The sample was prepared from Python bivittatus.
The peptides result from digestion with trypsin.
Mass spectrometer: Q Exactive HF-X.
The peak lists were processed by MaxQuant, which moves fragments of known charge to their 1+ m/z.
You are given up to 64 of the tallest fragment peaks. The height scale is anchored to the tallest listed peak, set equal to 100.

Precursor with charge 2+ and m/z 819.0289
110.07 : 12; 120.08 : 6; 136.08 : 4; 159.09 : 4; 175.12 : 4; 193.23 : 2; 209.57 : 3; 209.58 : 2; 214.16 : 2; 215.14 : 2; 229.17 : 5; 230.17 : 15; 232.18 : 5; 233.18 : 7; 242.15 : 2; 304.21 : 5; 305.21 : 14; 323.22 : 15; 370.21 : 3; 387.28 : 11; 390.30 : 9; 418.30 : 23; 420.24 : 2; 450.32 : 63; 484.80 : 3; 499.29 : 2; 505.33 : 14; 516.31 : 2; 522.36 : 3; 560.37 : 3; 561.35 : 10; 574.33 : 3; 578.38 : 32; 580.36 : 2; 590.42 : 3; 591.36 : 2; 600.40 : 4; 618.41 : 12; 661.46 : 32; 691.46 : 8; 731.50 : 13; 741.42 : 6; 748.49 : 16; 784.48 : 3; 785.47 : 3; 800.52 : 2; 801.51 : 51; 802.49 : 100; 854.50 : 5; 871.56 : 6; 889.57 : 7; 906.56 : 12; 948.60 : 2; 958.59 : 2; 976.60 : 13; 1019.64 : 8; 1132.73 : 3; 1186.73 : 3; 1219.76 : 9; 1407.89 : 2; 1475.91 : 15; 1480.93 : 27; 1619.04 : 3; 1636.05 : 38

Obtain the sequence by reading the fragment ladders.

A precursor at m/z 819.0289 with charge 2+ means a neutral mass of 1636.043 Da.

y ladder as read from the C-terminus, with water plus a proton (19.018) as the base:
y ion 661.46: +642.44 = residues not identified by this step
y ion 748.49: +87.03 = S
y ion 906.56: +158.07 = a mass that would fit A + S, or G + T
y ion 1019.64: +113.08 = L/I
y ion 1132.73: +113.09 = L/I
y ion 1219.76: +87.03 = S
MH+ minus the last y ion: 417.29 = L/I with the terminal +304.21

b series, read from the N-terminus, starting from a proton (1.007):
b1 418.30: +417.29 = L/I with the terminal +304.21
b2 505.33: +87.03 = S
b3 618.41: +113.08 = L/I
b4 731.50: +113.09 = L/I
b6 889.57: +158.07 = a mass that would fit A + S, or G + T
b7 976.60: +87.03 = S
b9 1186.73: +210.13 = a mass that would fit L/I + P
Gap between the last b ion and the whole peptide (MH+, less water): 432.31 = K(+304.21)

These singly charged ions give only part of the sequence: [+304.2071]-LSLL(158.07 Da)S(210.13 Da)K[+304.2071]. L is written for L/I.

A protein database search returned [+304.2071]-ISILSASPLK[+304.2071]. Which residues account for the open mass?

158.07 = SA (calculated 158.069)
210.13 = PL (calculated 210.137)
Whole peptide: calculated 1636.042 Da, measured 1636.043.

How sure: confident, 99%
Labelled peaks:
intact tag	305.21
a1	390.30
b1	418.30
b2	505.33
a3	590.42
b3-H2O	600.40
b3	618.41
y3	661.46
b4	731.50
y4	748.49
b5-H2O	800.52
y5-H2O	801.51
y5-NH3	802.49
b6-H2O	871.56
b6	889.57
y6	906.56
a7	948.60
b7-H2O	958.59
b7	976.60
y7	1019.64
y8	1132.73
b9	1186.73
y9	1219.76